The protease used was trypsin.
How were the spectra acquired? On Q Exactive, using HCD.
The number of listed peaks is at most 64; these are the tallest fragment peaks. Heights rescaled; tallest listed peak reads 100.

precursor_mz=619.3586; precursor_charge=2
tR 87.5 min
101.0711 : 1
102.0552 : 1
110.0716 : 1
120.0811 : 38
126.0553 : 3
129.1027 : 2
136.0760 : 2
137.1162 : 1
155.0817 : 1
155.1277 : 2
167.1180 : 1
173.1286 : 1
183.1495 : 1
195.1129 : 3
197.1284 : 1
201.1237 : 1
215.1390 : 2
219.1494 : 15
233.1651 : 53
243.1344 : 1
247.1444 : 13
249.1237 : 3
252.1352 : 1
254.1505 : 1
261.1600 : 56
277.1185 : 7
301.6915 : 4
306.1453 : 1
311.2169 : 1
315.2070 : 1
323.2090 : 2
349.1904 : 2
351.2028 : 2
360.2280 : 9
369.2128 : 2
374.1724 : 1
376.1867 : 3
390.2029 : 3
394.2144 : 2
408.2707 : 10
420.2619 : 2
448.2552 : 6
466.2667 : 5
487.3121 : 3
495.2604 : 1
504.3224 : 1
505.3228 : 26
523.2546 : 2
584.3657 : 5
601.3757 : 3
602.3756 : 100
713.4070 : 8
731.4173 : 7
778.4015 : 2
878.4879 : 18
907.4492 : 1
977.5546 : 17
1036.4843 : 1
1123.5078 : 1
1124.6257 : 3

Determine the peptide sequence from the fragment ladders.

The precursor at m/z 619.3586, charge 2+, has a neutral mass of 1236.703 Da.

y ions in order from the C-terminus, measured from water plus a proton (19.018):
y1 155.1277: +136.1099 = K(+8.01)
y(n) 311.2169: +156.0892 = a gap, perhaps R, or G + V
y(n) 408.2707: +97.0538 = P
y(n) 505.3228: +97.0521 = P
y(n) 602.3756: +97.0528 = P
y(n) 731.4173: +129.0417 = E
y(n) 878.4879: +147.0706 = F
y(n) 977.5546: +99.0667 = V
y(n) 1124.6257: +147.0711 = F
The gap from the last y ion to the whole peptide (MH+) is 113.08, which corresponds to L/I

b ions, from the N-terminus, starting at a proton (1.007):
b2 261.1600: +260.1527 = a gap, perhaps F + L/I
b3 360.2280: +99.0680 = V

What the steps support is LFVFEPPP{156.0892}K[Label:13C(6)15N(2)]; they leave the rest open. Read L as L or I.

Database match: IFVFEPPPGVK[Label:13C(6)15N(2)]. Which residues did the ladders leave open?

GV weighs 156.090, for the gap of 156.0892.
Peptide mass: 1236.700 Da (calculated).

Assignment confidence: 0.99
Fragment ions: imm E at 102.06, imm F at 120.08, y1-H2O at 137.12, int. PG at 155.08, y1 at 155.13, int. PP-CO at 167.12, int. PP at 195.11, int. FV-CO at 219.15, a2 at 233.17, int. FV at 247.14, int. FE-CO at 249.12, int. PPG at 252.14, int. PGV at 254.15, b2 at 261.16, int. FE at 277.12, y6²⁺ at 301.69, y3 at 311.22, int. PPPG at 349.19, int. PPGV at 351.20, b3 at 360.23, int. FEP at 374.17, int. VFE at 376.19, int. FVF at 394.21, y4 at 408.27, int. PPPGV at 448.26, y5 at 505.32, int. FVFE at 523.25, y6 at 602.38, y7-H2O at 713.41, y7 at 731.42, y8 at 878.49, y9 at 977.55, y10 at 1124.63